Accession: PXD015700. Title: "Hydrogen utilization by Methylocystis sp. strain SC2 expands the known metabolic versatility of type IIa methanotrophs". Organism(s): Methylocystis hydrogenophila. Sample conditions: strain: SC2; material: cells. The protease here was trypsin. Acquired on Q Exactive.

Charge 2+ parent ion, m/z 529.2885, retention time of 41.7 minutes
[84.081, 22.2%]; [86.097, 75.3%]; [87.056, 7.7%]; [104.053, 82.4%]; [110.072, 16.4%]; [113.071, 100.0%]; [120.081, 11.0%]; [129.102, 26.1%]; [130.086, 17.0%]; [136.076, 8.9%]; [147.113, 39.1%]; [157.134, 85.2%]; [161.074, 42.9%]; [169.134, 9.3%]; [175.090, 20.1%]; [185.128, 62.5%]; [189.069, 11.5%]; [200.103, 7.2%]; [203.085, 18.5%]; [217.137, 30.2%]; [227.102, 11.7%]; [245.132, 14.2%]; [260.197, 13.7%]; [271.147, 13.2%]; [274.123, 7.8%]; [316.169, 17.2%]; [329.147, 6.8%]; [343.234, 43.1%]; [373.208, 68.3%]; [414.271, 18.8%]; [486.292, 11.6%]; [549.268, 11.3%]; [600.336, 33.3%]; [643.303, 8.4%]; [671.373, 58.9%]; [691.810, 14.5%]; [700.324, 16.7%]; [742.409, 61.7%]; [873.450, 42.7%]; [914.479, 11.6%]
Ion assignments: y1 = 147.11, y3 = 343.23, y4 = 414.27, y6 = 600.34, y7 = 671.37, y8 = 742.41, y9 = 873.45, b2 = 185.13, b3 = 316.17, y1-18 = 129.10, y1-17 = 130.09, a2 = 157.13, MA-28 internal = 175.09, AAG internal = 200.10, MA internal = 203.09, LM-28 internal = 217.14, LM internal = 245.13, MAA internal = 274.12, AAGE internal = 329.15, imm(K-17) = 84.08, imm(L/I) = 86.10, imm(M) = 104.05
Peptide call: ALMAAGEAPVK (high)
Modified residues: none
Molecular formula: C46H80N12O14S
Matched intensity: 67%
From protein: Acetyl-coenzyme A synthetase (acs, A0ABX6EJQ9)
Position in protein: 359-369
Order taken from the database: A1-L2, G6-E7, P9-V10